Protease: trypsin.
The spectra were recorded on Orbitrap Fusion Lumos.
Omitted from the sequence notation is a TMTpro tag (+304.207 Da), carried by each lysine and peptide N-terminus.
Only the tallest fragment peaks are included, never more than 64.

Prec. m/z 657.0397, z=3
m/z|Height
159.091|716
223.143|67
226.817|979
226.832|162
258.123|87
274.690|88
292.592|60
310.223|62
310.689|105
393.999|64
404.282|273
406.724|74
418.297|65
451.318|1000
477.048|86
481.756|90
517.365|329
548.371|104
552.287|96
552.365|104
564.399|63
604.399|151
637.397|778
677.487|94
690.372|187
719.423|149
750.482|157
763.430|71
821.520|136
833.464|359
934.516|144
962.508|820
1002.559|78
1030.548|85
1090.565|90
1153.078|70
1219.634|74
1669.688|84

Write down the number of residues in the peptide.
Length: 11 residues.

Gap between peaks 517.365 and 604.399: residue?
Subtraction gives 87.034, which matches the residue mass of serine (S) (87.032).

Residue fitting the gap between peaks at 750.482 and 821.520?
They sit 71.038 apart, and that matches alanine (A) (residue mass 71.037).

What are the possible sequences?
#1 VLSDNEWAIWK, near certain, 99%

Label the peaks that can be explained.
W immonium at 159.091, int. WA at 258.123, y2-NH3²⁺ at 310.689, b1 at 404.282, y1 at 451.318, b2 at 517.365, b3 at 604.399, y2 at 637.397, b4 at 719.423, y3 at 750.482, y4 at 821.520, b5 at 833.464, a6 at 934.516, b6 at 962.508, b8 at 1219.634

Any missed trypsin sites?
None.

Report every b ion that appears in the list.
b1, b2, b3, b4, b5, b6 and b8.

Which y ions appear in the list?
y1, y2, y3 and y4.

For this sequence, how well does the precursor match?
With a calculated m/z of 657.0395, the error comes to +0.3 ppm.